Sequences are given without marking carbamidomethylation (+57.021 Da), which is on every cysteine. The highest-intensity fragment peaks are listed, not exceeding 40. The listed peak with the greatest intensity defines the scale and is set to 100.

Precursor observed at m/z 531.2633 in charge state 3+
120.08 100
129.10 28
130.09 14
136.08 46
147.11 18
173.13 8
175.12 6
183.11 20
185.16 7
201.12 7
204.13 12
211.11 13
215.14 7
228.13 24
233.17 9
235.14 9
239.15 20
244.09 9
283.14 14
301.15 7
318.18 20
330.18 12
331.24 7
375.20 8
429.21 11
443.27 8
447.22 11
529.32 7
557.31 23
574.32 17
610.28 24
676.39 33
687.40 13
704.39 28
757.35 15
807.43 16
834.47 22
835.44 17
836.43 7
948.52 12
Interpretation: VRPFGFMFYENGK - confident
Molecular formula: C76H106N18O18S
Precursor mass error: +1.7 ppm
Matched intensity: 58%
Bond coverage: 7 of 12
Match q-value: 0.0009
Neutral mass: 1590.768 Da
Annotated peaks: 147.11 [y1], 204.13 [y2], 318.18 [y3], 447.22 [y4], 610.28 [y5], 757.35 [y6], 704.39 [b6], 129.10 [y1-H2O], 130.09 [y1-NH3], 301.15 [y3-NH3], 429.21 [y4-H2O], 239.15 [b2-NH3], 120.08 [b2-NH3++], 676.39 [a6], 244.09 [internal-EN], 136.08 [immonium Y]

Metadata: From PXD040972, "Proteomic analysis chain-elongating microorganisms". The sample: organism: Clostridium kluyveri-dominated enrichment culture; material: cell pellet; medium: mineral medium. The protein sample was treated with trypsin for digestion. Spectra from Q Exactive, fragmentation method HCD.